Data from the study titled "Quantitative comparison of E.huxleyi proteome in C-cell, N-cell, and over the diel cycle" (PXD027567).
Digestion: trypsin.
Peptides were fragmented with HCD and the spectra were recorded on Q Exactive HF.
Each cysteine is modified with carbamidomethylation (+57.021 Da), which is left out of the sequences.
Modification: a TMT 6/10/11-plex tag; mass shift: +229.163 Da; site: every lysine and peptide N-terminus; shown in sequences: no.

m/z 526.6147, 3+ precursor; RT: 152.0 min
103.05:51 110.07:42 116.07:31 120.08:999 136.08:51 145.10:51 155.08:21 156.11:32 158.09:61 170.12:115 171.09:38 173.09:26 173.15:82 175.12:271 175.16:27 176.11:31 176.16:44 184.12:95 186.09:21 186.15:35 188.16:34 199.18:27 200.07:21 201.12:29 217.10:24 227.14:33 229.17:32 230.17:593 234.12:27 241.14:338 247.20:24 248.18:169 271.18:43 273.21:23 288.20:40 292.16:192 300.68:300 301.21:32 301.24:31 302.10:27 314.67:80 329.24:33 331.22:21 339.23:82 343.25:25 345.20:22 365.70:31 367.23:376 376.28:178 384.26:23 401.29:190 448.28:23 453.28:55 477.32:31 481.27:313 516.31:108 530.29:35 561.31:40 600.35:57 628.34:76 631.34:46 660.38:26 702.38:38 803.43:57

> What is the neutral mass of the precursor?
By the relation M = (m/z − 1.00728) × 3, M is 1576.822 Da.

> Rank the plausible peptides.
HNFFTADDLLR
Probability: 99%
Competing matches: -

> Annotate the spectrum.
immonium H 110.07, immonium F 120.08, internal TA-CO 145.10, internal TA-H2O 155.08, y1-NH3 158.09, internal TA 173.09, y1 175.12, b1++ 184.12, whole tag 230.17, b2++ 241.14, y2-NH3 271.18, y2 288.20, internal ADD 302.10, b3++ 314.67, a1 339.23, b1 367.23, y3-NH3 384.26, y3 401.29, a2 453.28, b2 481.27, y4 516.31, a3 600.35, b3 628.34, y5 631.34, y6 702.38, y7 803.43